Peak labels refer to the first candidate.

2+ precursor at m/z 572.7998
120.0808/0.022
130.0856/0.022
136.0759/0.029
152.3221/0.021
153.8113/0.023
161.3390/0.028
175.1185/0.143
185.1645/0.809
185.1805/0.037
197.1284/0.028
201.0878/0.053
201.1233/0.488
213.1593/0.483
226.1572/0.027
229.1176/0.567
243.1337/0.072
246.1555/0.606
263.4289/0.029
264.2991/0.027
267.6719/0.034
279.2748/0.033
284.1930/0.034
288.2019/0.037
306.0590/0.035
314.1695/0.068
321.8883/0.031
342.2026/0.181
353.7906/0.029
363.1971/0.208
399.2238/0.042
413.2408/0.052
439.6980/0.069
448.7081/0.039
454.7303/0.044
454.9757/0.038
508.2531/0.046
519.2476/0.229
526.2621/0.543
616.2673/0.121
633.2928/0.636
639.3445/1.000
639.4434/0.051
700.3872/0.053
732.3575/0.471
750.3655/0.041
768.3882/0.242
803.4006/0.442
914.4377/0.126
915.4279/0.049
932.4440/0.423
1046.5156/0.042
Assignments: 175.1185 [y1], 185.1645 [a2], 201.0878 [int(EA)], 213.1593 [b2], 243.1337 [int(LE)], 246.1555 [y2], 314.1695 [int(LEA)], 342.2026 [b3], 413.2408 [b4], 519.2476 [y5], 616.2673 [y6-NH3], 633.2928 [y6], 732.3575 [y7], 803.4006 [y8], 914.4377 [y9-H2O], 915.4279 [y9-NH3], 932.4440 [y9]
First choice: VLEAVNGTDAR, probability 99%
Modified residues: none
Calculated mass: 1143.5884 Da
Explained intensity: 55%
Cleavages seen: 7 of 10
From protein: Myelin protein zero-like protein 2 (MPZL2, O60487)
Position in protein: 34-44
Observed mass: 1143.585 Da

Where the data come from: The origin of the sample is Homo sapiens. Proteins were subjected to digestion with trypsin. Fragmentation | HCD.